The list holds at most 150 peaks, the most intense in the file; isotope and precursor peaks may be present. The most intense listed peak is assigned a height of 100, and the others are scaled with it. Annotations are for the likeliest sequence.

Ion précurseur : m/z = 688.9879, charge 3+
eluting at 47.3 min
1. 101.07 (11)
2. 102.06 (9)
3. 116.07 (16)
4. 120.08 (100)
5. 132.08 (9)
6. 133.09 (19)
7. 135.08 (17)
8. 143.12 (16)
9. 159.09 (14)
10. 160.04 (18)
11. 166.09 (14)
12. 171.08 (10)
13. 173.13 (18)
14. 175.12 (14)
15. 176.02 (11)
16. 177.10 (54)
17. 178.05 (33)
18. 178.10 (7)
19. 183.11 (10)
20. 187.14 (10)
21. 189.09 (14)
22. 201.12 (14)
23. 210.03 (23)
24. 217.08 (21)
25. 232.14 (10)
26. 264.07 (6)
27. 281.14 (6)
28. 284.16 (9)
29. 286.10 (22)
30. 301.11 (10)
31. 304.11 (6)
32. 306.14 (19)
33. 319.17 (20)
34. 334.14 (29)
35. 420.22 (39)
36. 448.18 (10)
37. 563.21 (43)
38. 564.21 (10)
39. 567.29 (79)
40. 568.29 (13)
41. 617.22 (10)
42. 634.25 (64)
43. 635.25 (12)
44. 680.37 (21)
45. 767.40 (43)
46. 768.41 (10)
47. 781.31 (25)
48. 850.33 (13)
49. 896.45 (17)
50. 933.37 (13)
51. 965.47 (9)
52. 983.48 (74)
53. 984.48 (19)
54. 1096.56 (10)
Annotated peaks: 175.12 is y(1) +R, 232.14 is y(2) +G, 319.17 is y(3) +S, 420.22 is y(4) +T, 567.29 is y(5) +F, 680.37 is y(6) +L, 767.40 is y(7) +S, 896.45 is y(8) +E, 983.48 is y(9) +S, 1096.56 is y(10) +I, 334.14 is b(2) +(cam)-FE, 448.18 is b(3) +N, 563.21 is b(4) +D, 634.25 is b(5) +A, 781.31 is b(6) +F, 965.47 is y(9)-18, 617.22 is b(5)-17, 850.33 is b(7)-18, 177.10 is a(1), 306.14 is a(2), 171.08 is int(ST-18), 173.13 is int(IS-28), 183.11 is int(IS-18), 189.09 is int(ST), 201.12 is int(IS), 217.08 is int(SE), 286.10 is int(SES-18), 301.11 is int(NDA), 304.11 is int(SES), 102.06 is imm E, 120.08 is imm F, 178.10 is a(1) 13C, 564.21 is b(4) 13C, 568.29 is y(5) 13C, 635.25 is b(5) 13C, 768.41 is y(7) 13C, 984.48 is y(9) 13C
Hits:
#1 (cam)-FENDAFSTISESLFTSGR: 0.75
Observed mass: 2063.942 Da

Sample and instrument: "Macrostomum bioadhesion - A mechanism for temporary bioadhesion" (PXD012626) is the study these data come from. Species: Macrostomum lignano. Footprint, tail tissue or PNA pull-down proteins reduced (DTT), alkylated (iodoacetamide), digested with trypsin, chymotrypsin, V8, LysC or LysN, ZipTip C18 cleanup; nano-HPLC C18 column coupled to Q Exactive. Experimental condition: strain: DV1; material: adhesive footprints. Proteins were cut into peptides with trypsin. Instrument: Q Exactive (fragmentation by HCD).